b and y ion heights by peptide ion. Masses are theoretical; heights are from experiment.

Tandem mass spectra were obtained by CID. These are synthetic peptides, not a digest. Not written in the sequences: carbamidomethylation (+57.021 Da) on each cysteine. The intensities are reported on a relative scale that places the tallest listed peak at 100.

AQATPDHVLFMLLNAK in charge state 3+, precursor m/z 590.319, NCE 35
200.103 7 b2
271.140 3 b3
332.193 4 y3
345.204 2 y6++
372.188 3 b4
410.701 1 b8++
418.739 3 y7++
445.277 8 y4
467.243 6 b9++
475.281 2 y8++
524.815 2 y9++
540.777 5 b10++
558.361 8 y5
584.267 4 b6
606.298 4 b11++
662.840 4 b12++
689.401 7 y6
699.384 20 y12++
719.382 5 b13++
749.908 23 y13++
776.403 34 b14++
785.427 100 y14++
820.395 2 b8
836.470 11 y7
933.479 2 b9
949.554 4 y8

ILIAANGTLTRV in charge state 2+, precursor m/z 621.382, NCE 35
227.175 25 b2
274.187 15 y2
340.259 15 b3
375.235 22 y3
411.297 13 b4
482.334 19 b5
488.319 19 y4
508.298 69 y10++
562.843 100 b11++
564.840 7 y11++
589.367 19 y5
596.377 12 b6
646.388 34 y6
653.398 4 b7
754.446 7 b8
760.431 46 y7
831.468 46 y8
867.530 10 b9
902.505 54 y9
968.578 10 b10
1015.589 44 y10

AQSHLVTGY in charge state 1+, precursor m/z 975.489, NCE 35
424.194 8 b4
537.278 54 b5
636.346 100 b6
689.362 10 y6
737.394 51 b7
776.394 30 y7
794.416 33 b8

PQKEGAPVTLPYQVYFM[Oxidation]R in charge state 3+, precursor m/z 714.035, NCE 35
226.119 2 b2
322.154 2 y2
354.214 3 b3
404.222 3 b8++
430.210 1 y6++
454.745 5 b9++
469.223 10 y3
483.256 2 b4
511.742 34 y7++
540.278 2 b5
560.268 100 y8++
611.315 14 b6
616.810 10 y9++
632.286 28 y4
641.346 4 b12++
667.334 5 y10++
705.375 5 b13++
731.354 15 y5
754.909 5 b14++
765.395 9 y12++
807.436 9 b8
829.424 1 y14++
836.441 5 b15++
859.413 14 y6
908.484 7 b9
909.975 5 b16++
957.993 5 y16++
983.493 2 b17++
1021.568 40 b10
1022.476 27 y7
1119.529 70 y8
1232.613 3 y9
1281.684 1 b12
1333.661 2 y10